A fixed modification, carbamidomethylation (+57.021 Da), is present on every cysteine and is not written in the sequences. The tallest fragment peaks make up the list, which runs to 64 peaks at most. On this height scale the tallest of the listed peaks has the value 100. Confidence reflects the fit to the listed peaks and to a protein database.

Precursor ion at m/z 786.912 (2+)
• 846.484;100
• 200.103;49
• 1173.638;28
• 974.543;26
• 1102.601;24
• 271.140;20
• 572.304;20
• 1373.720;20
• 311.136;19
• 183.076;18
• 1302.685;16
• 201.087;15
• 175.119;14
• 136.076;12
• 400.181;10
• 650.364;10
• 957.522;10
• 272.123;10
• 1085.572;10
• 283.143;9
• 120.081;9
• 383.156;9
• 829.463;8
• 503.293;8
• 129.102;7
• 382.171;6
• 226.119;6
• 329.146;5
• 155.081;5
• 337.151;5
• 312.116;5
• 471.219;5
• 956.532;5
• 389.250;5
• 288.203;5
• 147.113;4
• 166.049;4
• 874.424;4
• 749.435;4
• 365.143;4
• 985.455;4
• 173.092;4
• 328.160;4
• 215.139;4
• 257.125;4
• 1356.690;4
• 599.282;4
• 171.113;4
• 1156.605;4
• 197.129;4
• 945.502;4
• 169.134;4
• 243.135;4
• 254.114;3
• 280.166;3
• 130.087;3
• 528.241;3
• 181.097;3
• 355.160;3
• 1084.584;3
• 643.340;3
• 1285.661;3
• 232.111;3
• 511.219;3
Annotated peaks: 175.119 = y1 +R; 288.203 = y2 +L; 389.250 = y3 +T; 503.293 = y4 +N; 650.364 = y5 +F; 749.435 = y6 +V; 846.484 = y7 +P; 974.543 = y8 +Q; 1102.601 = y9 +Q; 1173.638 = y10 +A; 1302.685 = y11 +E; 1373.720 = y12 +A; 200.103 = b2 +AQ; 271.140 = b3 +A; 400.181 = b4 +E; 471.219 = b5 +A; 599.282 = b6 +Q; 829.463 = y7-NH3; 956.532 = y8-H2O; 957.522 = y8-NH3; 1084.584 = y9-H2O; 1085.572 = y9-NH3; 1156.605 = y10-NH3; 1285.661 = y11-NH3; 1356.690 = y12-NH3; 183.076 = b2-NH3; 254.114 = b3-NH3; 382.171 = b4-H2O; 383.156 = b4-NH3; 169.134 = int PV-CO; 173.092 = int AE-CO; 197.129 = int PV; 201.087 = int AE; 215.139 = int TL; 226.119 = int QP; 257.125 = int QQ; 272.123 = int AEA; 311.136 = int QAE-H2O; 328.160 = int AQQ; 329.146 = int QAE; 120.081 = imm F
Interpretation: AQAEAQQPVFNTLR
Assignment confidence: confident, 99%
Other candidates: nothing close
Monoisotopic mass: 1571.8056 Da | Explained intensity: 81% | Cleavages seen: 12 of 13 | Neutral mass: 1571.809 Da | Order taken from the database: A1-Q2

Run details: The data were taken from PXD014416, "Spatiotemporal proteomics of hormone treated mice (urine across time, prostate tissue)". Taxon: Mus musculus. Urine: 3 kDa filter, urea in-solution trypsin digestion, C18 desalting. Prostate: SDS/deoxycholate homogenization, 30 kDa filter-aided trypsin digestion, SCX and C18 cleanup. NanoLC C18, Q Exactive HF, top-15 DDA HCD, label-free. The sample: material: prostate; treatment: untreated; time: 8 weeks. The protein sample was treated with trypsin for digestion. Peptide fragmentation: HCD.